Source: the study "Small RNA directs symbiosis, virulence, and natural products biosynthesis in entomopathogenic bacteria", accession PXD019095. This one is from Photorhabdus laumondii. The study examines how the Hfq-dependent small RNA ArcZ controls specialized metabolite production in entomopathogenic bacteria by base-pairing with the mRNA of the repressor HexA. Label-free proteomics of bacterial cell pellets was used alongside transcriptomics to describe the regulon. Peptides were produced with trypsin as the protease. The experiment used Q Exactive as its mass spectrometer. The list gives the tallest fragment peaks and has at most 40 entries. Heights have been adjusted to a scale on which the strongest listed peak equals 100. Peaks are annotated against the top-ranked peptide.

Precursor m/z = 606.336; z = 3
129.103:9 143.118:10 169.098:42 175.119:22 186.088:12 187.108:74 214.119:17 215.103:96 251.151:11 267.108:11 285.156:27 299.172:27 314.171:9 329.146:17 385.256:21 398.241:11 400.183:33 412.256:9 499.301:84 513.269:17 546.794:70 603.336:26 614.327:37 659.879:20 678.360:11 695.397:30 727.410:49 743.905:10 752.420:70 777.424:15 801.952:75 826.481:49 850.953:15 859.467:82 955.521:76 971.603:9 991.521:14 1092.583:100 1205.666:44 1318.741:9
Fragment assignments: 175.119 (y1 +R), 385.256 (y3 +PL), 499.301 (y4 +N), 614.327 (y5 +D), 727.410 (y6 +I), 826.481 (y7 +V), 955.521 (y8 +E), 1092.583 (y9 +H), 546.794 (y9(2+)), 1205.666 (y10 +L), 603.336 (y10(2+)), 695.397 (y12(2+) +AL), 752.420 (y13(2+) +N), 801.952 (y14(2+) +V), 859.467 (y15(2+) +D), 215.103 (b2 +VD), 314.171 (b3 +V), 991.521 (b9), 743.905 (y13-17(2+)), 850.953 (y15-17(2+)), 187.108 (a2), 186.088 (NA internal), 214.119 (VN internal), 251.151 (LH internal), 267.108 (HE internal), 285.156 (VNA internal), 299.172 (NAL internal), 329.146 (DVN internal), 398.241 (VNAL internal), 400.183 (DVNA internal), 412.256 (NALL internal)
Sequence: VDVNALLHEVIDNPLR, probability 0.99
PTMs: none; Calculated mass: 1815.9843 Da; Share of listed intensity explained: 90%; Bond coverage: 13 of 15; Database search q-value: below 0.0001; Protein match: Autotransporter domain-containing protein (GPY51_04790, A0A6L9JJC8); Taxon: Photorhabdus laumondii; Residues the ladder does not order: A5-L6, P14-L15